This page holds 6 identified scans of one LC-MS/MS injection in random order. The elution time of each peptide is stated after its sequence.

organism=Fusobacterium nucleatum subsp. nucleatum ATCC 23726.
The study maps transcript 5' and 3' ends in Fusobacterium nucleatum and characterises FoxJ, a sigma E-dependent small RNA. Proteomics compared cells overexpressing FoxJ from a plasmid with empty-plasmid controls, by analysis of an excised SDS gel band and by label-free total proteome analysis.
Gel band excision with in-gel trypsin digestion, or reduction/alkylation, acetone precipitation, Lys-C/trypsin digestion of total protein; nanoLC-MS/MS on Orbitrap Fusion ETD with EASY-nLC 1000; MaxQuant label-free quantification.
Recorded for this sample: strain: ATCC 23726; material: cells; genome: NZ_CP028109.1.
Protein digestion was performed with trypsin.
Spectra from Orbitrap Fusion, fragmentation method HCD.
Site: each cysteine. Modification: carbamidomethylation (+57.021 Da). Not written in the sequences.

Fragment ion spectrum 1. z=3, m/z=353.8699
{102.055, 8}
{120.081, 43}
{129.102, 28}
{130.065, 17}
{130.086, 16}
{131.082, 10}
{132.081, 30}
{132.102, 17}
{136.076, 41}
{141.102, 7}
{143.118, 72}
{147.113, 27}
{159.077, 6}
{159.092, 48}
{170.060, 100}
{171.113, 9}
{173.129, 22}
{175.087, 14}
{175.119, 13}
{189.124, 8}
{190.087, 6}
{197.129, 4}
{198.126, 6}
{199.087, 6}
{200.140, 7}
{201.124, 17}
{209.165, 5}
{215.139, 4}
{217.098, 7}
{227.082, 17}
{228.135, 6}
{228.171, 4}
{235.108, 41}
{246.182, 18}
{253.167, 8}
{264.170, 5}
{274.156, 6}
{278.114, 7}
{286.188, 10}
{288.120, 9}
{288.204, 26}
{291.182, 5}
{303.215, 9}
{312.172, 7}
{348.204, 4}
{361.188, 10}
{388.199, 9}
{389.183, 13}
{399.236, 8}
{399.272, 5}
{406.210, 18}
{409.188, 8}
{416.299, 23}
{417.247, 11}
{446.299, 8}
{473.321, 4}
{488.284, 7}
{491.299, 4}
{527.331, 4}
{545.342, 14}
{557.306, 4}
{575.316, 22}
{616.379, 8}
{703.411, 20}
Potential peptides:
1) WGISAEIRK (near certain)
Peaks accounted for: immonium E (102.055), y1-H2O (129.102), y1-NH3 (130.086), y1 (147.113), immonium W (159.092), y3-NH3++ (200.140), y4-H2O++ (264.170), y2-NH3 (286.188), SAE internal (288.120), y2 (303.215), EIR internal (399.236), y3-NH3 (399.272), y3 (416.299), y4-H2O (527.331), y4 (545.342), y5 (616.379), y6 (703.411)
RT (min): 63.7

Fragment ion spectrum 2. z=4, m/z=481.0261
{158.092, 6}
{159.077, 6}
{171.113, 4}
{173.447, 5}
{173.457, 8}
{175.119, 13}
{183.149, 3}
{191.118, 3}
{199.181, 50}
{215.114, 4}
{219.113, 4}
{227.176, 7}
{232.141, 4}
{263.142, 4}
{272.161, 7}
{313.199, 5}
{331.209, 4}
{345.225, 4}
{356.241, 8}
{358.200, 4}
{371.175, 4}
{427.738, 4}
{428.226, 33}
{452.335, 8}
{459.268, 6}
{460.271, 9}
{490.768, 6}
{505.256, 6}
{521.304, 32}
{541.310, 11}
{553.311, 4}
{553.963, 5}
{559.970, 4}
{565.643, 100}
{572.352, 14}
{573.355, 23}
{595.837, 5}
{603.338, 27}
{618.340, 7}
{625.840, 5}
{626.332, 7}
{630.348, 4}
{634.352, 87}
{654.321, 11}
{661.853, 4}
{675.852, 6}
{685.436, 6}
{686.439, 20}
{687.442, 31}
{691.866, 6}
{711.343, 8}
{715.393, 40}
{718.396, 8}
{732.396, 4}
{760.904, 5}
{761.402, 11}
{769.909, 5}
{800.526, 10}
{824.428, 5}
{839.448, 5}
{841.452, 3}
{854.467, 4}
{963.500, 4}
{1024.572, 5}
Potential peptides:
1) LIGVRDPEGLRPLCLGR (near certain)
Peaks accounted for: y1-NH3 (158.092), IG internal (171.113), y1 (175.119), a2 (199.181), y2-NH3 (215.114), b2 (227.176), y2 (232.141), GVR internal (313.199), y3 (345.225), y6++ (358.200), PLC internal (371.175), y7-NH3++ (427.738), GVRD internal (428.226), y4 (505.256), y9++ (521.304), PEGLR internal (553.311), y15+++ (565.643), y16+++ (603.338), y5 (618.340), y11-NH3++ (625.840), y11++ (634.352), y12++ (691.866), y6 (715.393), y13-H2O++ (760.904), y13-NH3++ (761.402), y13++ (769.909), y15-NH3++ (839.448), y7-NH3 (854.467), y9-NH3 (1024.572)
RT (min): 81.9

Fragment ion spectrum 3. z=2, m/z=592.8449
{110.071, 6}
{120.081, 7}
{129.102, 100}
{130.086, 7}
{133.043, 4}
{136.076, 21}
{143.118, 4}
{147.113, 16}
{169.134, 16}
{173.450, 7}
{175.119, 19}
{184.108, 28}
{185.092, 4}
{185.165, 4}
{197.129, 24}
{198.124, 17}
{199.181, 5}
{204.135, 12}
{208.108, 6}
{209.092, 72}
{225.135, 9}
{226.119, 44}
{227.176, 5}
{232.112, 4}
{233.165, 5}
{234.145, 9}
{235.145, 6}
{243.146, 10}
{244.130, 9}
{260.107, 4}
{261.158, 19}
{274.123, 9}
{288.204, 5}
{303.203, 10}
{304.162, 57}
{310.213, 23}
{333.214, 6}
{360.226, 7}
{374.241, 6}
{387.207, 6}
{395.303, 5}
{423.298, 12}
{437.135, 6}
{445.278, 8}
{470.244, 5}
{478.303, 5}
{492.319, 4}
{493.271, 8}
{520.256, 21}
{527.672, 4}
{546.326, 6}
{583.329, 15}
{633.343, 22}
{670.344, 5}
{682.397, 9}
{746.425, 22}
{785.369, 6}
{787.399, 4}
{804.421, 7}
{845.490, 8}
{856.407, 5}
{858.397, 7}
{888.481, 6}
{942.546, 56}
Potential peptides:
1) NKPVILCVNK (near certain)
Peaks accounted for: y1-H2O (129.102), y1-NH3 (130.086), immonium C(cam) (133.043), y1 (147.113), b2-H2O (225.135), b2-NH3 (226.119), b2 (243.146), y2-NH3 (244.130), y2 (261.158), PVI internal (310.213), y3 (360.226), ILC internal (387.207), PVIL internal (423.298), y4 (520.256), PVILC internal (583.329), y5 (633.343), PVILCV internal (682.397), y6 (746.425), y7 (845.490), y8 (942.546)
RT (min): 52.0

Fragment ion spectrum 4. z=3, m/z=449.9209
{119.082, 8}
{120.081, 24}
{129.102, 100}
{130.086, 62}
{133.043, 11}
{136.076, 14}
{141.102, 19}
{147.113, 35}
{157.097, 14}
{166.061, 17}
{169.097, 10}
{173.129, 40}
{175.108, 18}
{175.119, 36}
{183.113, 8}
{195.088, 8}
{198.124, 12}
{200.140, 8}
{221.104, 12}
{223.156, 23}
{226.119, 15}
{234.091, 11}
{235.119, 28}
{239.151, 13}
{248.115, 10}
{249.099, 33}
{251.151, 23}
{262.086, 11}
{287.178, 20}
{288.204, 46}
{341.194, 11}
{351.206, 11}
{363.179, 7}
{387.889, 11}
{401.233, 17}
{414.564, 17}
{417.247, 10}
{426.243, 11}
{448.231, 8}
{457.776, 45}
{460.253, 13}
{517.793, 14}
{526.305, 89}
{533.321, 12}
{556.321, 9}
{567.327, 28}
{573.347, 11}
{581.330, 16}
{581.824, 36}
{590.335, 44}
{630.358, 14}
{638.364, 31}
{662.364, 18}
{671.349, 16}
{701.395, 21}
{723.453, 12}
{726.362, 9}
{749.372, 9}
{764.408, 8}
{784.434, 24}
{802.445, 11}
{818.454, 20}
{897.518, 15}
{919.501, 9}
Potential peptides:
1) APQHIIDRELR (near certain)
Peaks accounted for: a2 (141.102), b2 (169.097), y1 (175.119), y4++ (287.178), y2 (288.204), y8+++ (351.206), PQH internal (363.179), y6++ (401.233), y3 (417.247), y10+++ (426.243), y7++ (457.776), y8-NH3++ (517.793), y8++ (526.305), y4-NH3 (556.321), y4 (573.347), y9-H2O++ (581.330), y9-NH3++ (581.824), y9++ (590.335), y5-NH3 (671.349), y6-NH3 (784.434), y7-NH3 (897.518)
RT (min): 46.9

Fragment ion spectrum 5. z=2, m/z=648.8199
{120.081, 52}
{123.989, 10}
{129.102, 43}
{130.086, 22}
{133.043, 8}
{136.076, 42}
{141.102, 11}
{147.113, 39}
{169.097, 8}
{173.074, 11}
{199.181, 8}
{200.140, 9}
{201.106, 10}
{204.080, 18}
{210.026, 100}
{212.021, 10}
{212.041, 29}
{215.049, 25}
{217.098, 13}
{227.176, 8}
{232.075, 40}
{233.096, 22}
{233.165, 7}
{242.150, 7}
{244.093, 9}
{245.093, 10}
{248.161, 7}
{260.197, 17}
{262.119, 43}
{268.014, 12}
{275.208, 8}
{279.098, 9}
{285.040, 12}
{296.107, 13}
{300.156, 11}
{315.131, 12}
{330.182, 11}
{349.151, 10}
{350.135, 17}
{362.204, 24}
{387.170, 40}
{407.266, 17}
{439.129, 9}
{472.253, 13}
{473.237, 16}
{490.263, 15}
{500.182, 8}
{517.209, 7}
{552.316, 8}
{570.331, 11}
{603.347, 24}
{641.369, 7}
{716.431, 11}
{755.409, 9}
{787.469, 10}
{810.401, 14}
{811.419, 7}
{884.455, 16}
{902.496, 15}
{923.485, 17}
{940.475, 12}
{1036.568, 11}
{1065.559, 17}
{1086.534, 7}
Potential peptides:
1) ACYDALLQNTK (near certain)
Peaks accounted for: y1-H2O (129.102), y1-NH3 (130.086), immonium C(cam) (133.043), immonium Y (136.076), y1 (147.113), a2 (204.080), b2 (232.075), y2 (248.161), DAL internal (300.156), YDA internal (350.135), y3 (362.204), CYD internal (439.129), y4-H2O (472.253), y4-NH3 (473.237), y4 (490.263), y5 (603.347), y6 (716.431), y7 (787.469), y8 (902.496), y9 (1065.559)
RT (min): 69.7

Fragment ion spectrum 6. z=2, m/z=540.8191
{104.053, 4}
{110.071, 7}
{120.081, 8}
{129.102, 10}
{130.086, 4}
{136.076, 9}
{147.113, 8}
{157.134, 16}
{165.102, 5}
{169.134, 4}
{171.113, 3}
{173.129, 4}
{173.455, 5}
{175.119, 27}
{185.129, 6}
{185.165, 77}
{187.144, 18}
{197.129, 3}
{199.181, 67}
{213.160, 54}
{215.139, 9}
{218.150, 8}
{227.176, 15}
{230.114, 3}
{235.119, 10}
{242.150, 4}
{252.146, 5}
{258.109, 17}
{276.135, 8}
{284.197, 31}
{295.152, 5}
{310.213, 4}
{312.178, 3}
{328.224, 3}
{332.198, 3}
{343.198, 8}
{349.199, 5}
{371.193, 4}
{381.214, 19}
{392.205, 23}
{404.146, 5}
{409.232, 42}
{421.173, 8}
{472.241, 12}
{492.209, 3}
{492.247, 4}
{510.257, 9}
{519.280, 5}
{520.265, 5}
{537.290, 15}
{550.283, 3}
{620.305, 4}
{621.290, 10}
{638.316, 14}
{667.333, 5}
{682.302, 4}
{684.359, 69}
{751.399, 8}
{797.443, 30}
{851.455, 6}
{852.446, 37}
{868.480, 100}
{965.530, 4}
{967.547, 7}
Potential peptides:
1) LVAIFQPHR (near certain)
Peaks accounted for: immonium H (110.071), immonium F (120.081), AI-CO internal (157.134), VA internal (171.113), y1 (175.119), AI internal (185.129), a2 (185.165), b2 (213.160), PH internal (235.119), FQ internal (276.135), b3 (284.197), y2-NH3 (295.152), y2 (312.178), AIF internal (332.198), y3-NH3 (392.205), y3 (409.232), y4-H2O (519.280), y4-NH3 (520.265), y4 (537.290), y5-NH3 (667.333), y5 (684.359), y6 (797.443), y7-NH3 (851.455), y7 (868.480), y8 (967.547)
Apparently also in the isolation window: IITIQEYAK, charge 2, m/z 539.81; its peaks: y1 (147.113), y2 (218.150), b2 (227.176), b3 (328.224), y3 (381.214), y4 (510.257), y5 (638.316), y6 (751.399), y7 (852.446), y8 (965.530)
RT (min): 69.8